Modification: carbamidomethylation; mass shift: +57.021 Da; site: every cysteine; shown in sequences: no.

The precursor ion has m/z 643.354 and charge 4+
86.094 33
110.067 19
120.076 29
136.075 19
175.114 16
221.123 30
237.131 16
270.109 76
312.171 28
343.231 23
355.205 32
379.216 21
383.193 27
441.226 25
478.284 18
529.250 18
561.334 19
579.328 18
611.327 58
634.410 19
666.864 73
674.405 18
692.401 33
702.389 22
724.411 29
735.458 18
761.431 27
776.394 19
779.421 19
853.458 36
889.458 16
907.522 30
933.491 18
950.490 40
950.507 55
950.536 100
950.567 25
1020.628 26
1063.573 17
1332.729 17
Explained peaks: y3 +EHR = 441.226, y5 +GL = 611.327, y6 +L = 724.411, y7 +E = 853.458, y8 +P = 950.507, y9 +L = 1063.573, y9^3 = 355.205, b3 +LQH = 379.216, b4 +V = 478.284, b5 +T = 579.328, b6 +I = 692.401, y8-17 = 933.491, b6-18 = 674.405, b7-18 = 761.431, internal PGD = 270.109, internal PGDL = 383.193, Imm-L/I = 86.094
Candidate: LQHVTISQLFAPGDLPELGLEHR
Posterior probability: 90%
Calculated monoisotopic mass: 2569.3653 Da
Bonds covered: 10 of 22
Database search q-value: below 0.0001
Protein match: E3 ubiquitin-protein ligase RNF213 (RNF213, Q63HN8)
Location: 3458-3480
Order not fixed by the main ion series: L1-H3, S7-D14, G19-L20, E21-R23

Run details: Sample source (organism): Homo sapiens. The sample: strain: 414C2 induced pluripotent stem cell line; material: cells. Proteolytic enzyme: trypsin. Run on TripleTOF 5600.